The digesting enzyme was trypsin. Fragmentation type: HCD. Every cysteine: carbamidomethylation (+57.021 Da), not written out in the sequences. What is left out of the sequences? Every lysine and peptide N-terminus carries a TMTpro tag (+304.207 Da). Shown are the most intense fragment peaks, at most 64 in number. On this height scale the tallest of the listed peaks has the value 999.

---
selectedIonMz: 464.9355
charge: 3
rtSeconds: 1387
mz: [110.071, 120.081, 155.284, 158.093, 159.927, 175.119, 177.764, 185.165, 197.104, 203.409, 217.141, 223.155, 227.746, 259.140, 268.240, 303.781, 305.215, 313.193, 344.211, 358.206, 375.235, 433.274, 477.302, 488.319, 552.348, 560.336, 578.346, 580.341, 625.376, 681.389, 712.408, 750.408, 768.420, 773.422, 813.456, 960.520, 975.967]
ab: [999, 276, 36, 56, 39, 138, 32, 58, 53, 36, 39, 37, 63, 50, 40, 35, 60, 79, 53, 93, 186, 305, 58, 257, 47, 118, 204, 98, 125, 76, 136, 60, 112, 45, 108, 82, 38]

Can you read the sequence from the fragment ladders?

From precursor m/z 464.9355 and charge 3+, the neutral mass comes to 1391.785 Da.

The y series is read from the C-terminus and starts from water plus a proton (19.018):
y1 175.119: +156.101 = R
y3 375.235: +200.116 = a gap that may be L/I + S, or T + V (this step gives no order)
y4 488.319: +113.084 = L/I
y5 625.376: +137.057 = H
y6 712.408: +87.032 = S
y7 813.456: +101.048 = T
y8 960.520: +147.064 = F
Difference between MH+ and the last y ion: 432.27 = Q with the terminal +304.21

Reading the b ions from the N-terminus, with a proton (1.007) as the start:
b1 433.274: +432.267 = Q with the terminal +304.21
b2 580.341: +147.067 = F
b3 681.389: +101.048 = T
b4 768.420: +87.031 = S

These singly charged ions give only part of the sequence: QFTSHL[gap 200.116]R. Any L could be I.

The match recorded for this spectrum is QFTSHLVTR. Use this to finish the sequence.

Gap 200.116 -> VT (200.116)
The peptide's calculated mass is 1391.785 Da.

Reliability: very high
Marked peaks: 175.119: y1 | 375.235: y3 | 488.319: y4 | 625.376: y5 | 313.193: y5++ | 712.408: y6 | 813.456: y7 | 960.520: y8 | 433.274: b1 | 580.341: b2 | 681.389: b3 | 768.420: b4 | 158.093: y1-NH3 | 259.140: y2-NH3 | 358.206: y3-NH3 | 750.408: b4-H2O | 552.348: a2 | 110.071: immonium H | 120.081: immonium F | 305.215: intact tag